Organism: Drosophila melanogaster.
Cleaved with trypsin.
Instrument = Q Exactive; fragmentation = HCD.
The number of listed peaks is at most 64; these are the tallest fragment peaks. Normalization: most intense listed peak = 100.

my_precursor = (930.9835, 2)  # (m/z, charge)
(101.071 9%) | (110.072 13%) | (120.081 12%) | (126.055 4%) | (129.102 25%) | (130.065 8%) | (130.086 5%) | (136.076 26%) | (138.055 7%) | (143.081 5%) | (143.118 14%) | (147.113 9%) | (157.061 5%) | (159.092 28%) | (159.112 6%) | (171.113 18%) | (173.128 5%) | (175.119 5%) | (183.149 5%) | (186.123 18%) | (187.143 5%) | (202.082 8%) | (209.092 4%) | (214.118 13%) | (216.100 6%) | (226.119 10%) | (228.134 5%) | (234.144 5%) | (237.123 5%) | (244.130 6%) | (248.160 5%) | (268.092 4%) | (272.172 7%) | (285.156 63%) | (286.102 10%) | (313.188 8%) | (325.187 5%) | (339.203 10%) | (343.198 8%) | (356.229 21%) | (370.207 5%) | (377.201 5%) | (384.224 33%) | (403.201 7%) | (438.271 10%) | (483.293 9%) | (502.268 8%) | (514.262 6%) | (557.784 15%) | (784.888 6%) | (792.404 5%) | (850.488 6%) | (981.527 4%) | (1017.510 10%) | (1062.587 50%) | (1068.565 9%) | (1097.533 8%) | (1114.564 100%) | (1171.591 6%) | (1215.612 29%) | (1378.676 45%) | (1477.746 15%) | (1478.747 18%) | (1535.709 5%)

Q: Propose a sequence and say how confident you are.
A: GINVVYTPPQSFQSAPR
Confidence: confident
Alternatives: nothing close

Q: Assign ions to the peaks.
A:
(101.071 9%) imm(Q) | (110.072 13%) unknown | (120.081 12%) imm(F) | (126.055 4%) unknown | (129.102 25%) unknown | (130.065 8%) unknown | (130.086 5%) unknown | (136.076 26%) imm(Y) | (138.055 7%) unknown | (143.081 5%) unknown | (143.118 14%) a2 | (147.113 9%) unknown | (157.061 5%) unknown | (159.092 28%) unknown | (159.112 6%) unknown | (171.113 18%) b2 | (173.128 5%) unknown | (175.119 5%) y1 | (183.149 5%) unknown | (186.123 18%) int(NV-CO) | (187.143 5%) unknown | (202.082 8%) unknown | (209.092 4%) unknown | (214.118 13%) int(NV) | (216.100 6%) int(QS) | (226.119 10%) int(PQ) | (228.134 5%) int(IN) | (234.144 5%) unknown | (237.123 5%) unknown | (244.130 6%) unknown | (248.160 5%) unknown | (268.092 4%) unknown | (272.172 7%) y2 | (285.156 63%) b3 | (286.102 10%) unknown | (313.188 8%) int(NVV) | (325.187 5%) unknown | (339.203 10%) unknown | (343.198 8%) unknown | (356.229 21%) a4 | (370.207 5%) unknown | (377.201 5%) unknown | (384.224 33%) b4 | (403.201 7%) unknown | (438.271 10%) unknown | (483.293 9%) b5 | (502.268 8%) unknown | (514.262 6%) unknown | (557.784 15%) y10^2+ | (784.888 6%) unknown | (792.404 5%) y7 | (850.488 6%) unknown | (981.527 4%) unknown | (1017.510 10%) y9 | (1062.587 50%) unknown | (1068.565 9%) unknown | (1097.533 8%) y10-NH3 | (1114.564 100%) y10 | (1171.591 6%) unknown | (1215.612 29%) y11 | (1378.676 45%) y12 | (1477.746 15%) y13 | (1478.747 18%) y13 iso1 | (1535.709 5%) unknown

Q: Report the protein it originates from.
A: Protein argonaute-2 (AGO2, Q9VUQ5), residues 636 to 652 (shared; other genes: 1).

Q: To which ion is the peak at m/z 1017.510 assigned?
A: The signal at m/z 1017.510 is annotated y9: the last 9 residues (PQSFQSAPR), charge 1+.

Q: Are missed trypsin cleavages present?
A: Count: 0.